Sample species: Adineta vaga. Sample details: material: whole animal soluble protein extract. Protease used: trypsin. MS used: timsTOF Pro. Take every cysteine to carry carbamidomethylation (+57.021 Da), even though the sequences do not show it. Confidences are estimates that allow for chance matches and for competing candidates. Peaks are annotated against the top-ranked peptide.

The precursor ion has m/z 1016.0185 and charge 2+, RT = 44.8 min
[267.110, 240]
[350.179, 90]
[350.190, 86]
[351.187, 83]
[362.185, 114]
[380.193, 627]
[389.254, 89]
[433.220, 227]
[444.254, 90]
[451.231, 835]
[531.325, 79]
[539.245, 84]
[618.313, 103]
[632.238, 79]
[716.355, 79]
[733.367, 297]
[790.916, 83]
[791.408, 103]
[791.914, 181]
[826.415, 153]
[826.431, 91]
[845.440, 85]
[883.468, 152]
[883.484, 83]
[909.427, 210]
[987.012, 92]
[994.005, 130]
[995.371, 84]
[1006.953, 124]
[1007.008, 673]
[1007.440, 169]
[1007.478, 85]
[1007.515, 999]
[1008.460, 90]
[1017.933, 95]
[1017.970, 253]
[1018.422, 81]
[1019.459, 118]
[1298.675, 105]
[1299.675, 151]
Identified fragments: precursor-NH3++ 1007.52; b4 451.23; precursor-H2O++ 1007.01; b3 380.19; b7 733.37; b2 267.11; b4-H2O 433.22; y11 isotope 1299.68; b3-H2O 362.19; y11 1298.68; y5 618.31; y15++ 826.43; y3 389.25; y7 845.44; y14++ 790.92
Peptide call: EHLAPNAPQEVNINDTIR (prob. 90%)
Modifications: none | Elemental formula: C86H139N27O30 | Error: +2.1 ppm | Backbone bonds with an ion: 7 of 17 | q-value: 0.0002 | Order taken from the database: E1-H2, P5-A7, P8-V11, N12-I13, N14-D15, T16-R18